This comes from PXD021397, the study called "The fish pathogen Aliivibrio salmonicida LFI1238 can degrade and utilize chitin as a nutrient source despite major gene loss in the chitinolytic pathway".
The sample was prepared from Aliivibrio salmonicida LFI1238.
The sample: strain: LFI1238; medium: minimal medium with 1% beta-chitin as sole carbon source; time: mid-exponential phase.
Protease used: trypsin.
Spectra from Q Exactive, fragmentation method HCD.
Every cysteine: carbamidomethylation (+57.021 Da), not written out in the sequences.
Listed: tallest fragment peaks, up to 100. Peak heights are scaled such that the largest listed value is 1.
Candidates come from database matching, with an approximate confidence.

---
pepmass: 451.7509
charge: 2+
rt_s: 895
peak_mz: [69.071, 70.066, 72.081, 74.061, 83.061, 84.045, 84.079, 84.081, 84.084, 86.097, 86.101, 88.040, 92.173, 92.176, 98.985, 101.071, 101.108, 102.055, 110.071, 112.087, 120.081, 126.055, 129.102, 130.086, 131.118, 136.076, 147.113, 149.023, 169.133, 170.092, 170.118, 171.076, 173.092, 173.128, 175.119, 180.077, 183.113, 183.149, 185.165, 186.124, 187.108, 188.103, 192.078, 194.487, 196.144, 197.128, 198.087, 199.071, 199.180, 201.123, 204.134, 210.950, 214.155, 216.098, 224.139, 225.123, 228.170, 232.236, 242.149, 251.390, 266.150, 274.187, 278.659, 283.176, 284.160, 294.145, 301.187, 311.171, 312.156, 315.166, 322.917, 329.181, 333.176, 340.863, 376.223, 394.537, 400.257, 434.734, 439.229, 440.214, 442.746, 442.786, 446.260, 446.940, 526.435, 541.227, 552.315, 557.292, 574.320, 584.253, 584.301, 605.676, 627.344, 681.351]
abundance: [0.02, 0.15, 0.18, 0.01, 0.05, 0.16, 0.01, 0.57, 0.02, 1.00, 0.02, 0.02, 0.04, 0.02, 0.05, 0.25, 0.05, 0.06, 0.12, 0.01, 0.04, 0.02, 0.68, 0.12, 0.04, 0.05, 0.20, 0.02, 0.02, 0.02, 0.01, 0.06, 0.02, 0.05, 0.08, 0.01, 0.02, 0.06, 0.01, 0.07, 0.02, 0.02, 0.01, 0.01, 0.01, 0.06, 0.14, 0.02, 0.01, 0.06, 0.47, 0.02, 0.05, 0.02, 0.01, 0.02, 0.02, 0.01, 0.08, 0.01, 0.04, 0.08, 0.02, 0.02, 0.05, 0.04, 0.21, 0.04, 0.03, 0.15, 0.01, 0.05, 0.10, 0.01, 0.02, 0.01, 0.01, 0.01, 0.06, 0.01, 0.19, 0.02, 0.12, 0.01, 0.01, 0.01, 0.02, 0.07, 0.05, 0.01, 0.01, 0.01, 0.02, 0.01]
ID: QSIQIEGK
Confidence: 0.99
Modifications: none
Error: +0.4 ppm
From protein: Carbonic anhydrase (cah, B6EIU7)
Residues: 88-95
Taxon: Aliivibrio salmonicida
Observed mass: 901.487 Da
Ion assignments:
| m/z | ion |
|---|---|
| 147.113 | y1 |
| 204.134 | y2 |
| 333.176 | y3 |
| 446.260 | y4 |
| 574.320 | y5 |
| 216.098 | b2 |
| 329.181 | b3 |
| 129.102 | y1-18 |
| 130.086 | y1-17 |
| 186.124 | y2-18 |
| 187.108 | y2-17 |
| 315.166 | y3-18 |
| 557.292 | y5-17 |
| 278.659 | y5-18(2+) |
| 198.087 | b2-18 |
| 199.071 | b2-17 |
| 311.171 | b3-18 |
| 312.156 | b3-17 |
| 439.229 | b4-18 |
| 440.214 | b4-17 |
| 552.315 | b5-18 |
| 681.351 | b6-18 |
| 101.071 | a1 |
| 188.103 | a2 |
| 301.187 | a3 |
| 442.746 | precursor-18(2+) |
| 173.128 | int(SI-28) |
| 183.113 | int(SI-18) |
| 201.123 | int(SI) |
| 214.155 | int(IQ-28) |
| 242.149 | int(IQ) |
| 84.045 | immonium E-18 |
| 84.081 | immonium K-17 |
| 86.097 | immonium L/I |
| 101.108 | immonium K |
| 102.055 | immonium E |